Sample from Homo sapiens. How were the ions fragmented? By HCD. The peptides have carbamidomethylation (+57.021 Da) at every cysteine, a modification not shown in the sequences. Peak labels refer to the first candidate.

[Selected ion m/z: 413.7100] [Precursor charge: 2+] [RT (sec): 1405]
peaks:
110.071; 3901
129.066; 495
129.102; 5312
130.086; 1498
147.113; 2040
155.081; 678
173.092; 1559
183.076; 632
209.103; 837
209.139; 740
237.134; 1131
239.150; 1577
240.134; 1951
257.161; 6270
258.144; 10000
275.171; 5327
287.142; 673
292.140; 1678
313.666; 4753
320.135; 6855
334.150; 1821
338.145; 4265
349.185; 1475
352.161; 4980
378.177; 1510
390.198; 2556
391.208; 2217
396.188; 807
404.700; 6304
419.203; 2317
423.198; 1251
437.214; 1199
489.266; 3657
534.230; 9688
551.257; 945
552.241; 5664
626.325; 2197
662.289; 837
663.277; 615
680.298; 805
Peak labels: y1 at 147.113; y2 at 275.171; y3 at 390.198; y4 at 489.266; y5 at 626.325; y5^2 at 313.666; y6^2 at 349.185; b3 at 338.145; b4 at 437.214; b5 at 552.241; b6 at 680.298; y1-H2O at 129.102; y1-NH3 at 130.086; y2-H2O at 257.161; y2-NH3 at 258.144; b2-H2O at 183.076; b3-H2O at 320.135; b4-H2O at 419.203; b5-H2O at 534.230; b6-H2O at 662.289; b6-NH3 at 663.277; a2 at 173.092; precursor-H2O^2 at 404.700; int(AH) at 209.103; int(HV-CO) at 209.139; int(HV) at 237.134; int(HVD) at 352.161; int(AHVD) at 423.198; immonium H at 110.071
Peptide: EAHVDQK
Probability correct: 90%
Close rivals: none in contention
Modifications: none | Molecular formula: C34H55N11O13 | Calculated mass: 825.3981 Da | Error: +8.9 ppm | Bond coverage: 6 of 6 | Protein match: Glutamine amidotransferase-like class 1 domain-containing protein 3, mitochondrial (GATD3, P0DPI2) | Residues: 227-233 | Order not fixed by the main ion series: none